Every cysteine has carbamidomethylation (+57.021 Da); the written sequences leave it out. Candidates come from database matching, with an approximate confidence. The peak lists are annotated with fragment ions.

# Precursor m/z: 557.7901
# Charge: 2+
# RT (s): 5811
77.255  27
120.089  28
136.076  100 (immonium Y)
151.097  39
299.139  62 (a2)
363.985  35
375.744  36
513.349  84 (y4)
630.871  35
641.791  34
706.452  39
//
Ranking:
1. YYM[+15.9949]QPLRK, probability 0.60
2. something else, probability 0.40

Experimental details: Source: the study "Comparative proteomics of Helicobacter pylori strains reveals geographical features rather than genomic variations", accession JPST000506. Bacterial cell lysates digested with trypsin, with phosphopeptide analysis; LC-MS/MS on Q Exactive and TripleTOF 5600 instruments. Sample conditions: organism: Helicobacter pylori. Digest: trypsin.